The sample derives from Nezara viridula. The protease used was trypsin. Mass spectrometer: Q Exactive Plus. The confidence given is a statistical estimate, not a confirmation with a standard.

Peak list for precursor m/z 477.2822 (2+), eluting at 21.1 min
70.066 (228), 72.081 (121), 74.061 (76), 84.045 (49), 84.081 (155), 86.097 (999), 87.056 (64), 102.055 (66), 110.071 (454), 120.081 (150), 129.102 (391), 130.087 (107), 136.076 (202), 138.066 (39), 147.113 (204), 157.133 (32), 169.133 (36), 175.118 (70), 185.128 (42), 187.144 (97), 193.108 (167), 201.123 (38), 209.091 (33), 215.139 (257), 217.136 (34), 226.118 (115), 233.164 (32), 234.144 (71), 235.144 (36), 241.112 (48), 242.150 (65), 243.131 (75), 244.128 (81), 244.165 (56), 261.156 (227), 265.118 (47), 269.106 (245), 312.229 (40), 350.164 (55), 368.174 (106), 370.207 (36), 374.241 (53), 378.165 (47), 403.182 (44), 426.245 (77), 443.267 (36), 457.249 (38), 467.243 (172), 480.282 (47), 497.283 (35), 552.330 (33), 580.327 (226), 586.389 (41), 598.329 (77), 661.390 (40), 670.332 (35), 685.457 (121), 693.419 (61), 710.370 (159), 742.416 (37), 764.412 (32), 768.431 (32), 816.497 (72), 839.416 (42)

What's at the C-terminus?
Lysine (K).

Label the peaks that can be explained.
ion	m/z
y1	147.113
y2	261.156
y3	374.241
y4²⁺	244.165
y5	586.389
y6	685.457
y7	816.497
b2	269.106
b3	368.174
b4	467.243
b5	580.327
y1-H2O	129.102
y1-NH3	130.087
y2-NH3	244.128
b3-H2O	350.164
a2	241.112
a5	552.330
VVL internal	312.229
MVVL internal	443.267
imm. V	72.081
imm. K-NH3	84.081
imm. L/I	86.097
imm. N	87.056
imm. H	110.071

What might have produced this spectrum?
HMVVLINK
Probability correct: 99%

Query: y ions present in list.
y1, y2, y3, y4, y5, y6 and y7.

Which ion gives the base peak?
The peak at m/z 86.097 is the ion imm. L/I, which here means the immonium ion of leucine or isoleucine.